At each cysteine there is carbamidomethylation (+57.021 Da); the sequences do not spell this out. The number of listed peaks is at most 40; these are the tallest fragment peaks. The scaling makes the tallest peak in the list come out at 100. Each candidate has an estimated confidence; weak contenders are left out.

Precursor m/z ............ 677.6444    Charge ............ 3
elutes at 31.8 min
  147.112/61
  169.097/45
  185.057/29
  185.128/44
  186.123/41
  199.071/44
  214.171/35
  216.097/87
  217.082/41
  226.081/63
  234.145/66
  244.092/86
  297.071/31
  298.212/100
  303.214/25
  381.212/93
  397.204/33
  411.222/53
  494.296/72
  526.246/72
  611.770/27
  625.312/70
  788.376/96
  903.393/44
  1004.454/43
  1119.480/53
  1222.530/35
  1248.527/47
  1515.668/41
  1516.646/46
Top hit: NESGKPAVEDTDYVDTYK, 0.99
PTMs: none | Calculated mass: 2029.9116 Da | Mass error: -0.1 ppm | Matched intensity: 63% | Protein's organism: Aspergillus brasiliensis
What each peak is: y1 (147.112), internal PA (169.097), internal GK (186.123), internal ES-H2O (199.071), a2 (216.097), internal ES (217.082), b2-H2O (226.081), b2 (244.092), internal PAVE (397.204), y3 (411.222), y4 (526.246), y5 (625.312), y6 (788.376), y7 (903.393), y8 (1004.454), y9 (1119.480), y10 (1248.527), y13 (1515.668)

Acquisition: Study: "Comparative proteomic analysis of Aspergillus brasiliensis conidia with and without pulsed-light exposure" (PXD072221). Sample organism: Aspergillus brasiliensis CBS 101740. Experimental condition: strain: CBS 101740; material: conidia; treatment: pulsed light; dose: 1.24 J/cm2. Digest: trypsin. What were the spectra measured on? Q Exactive HF.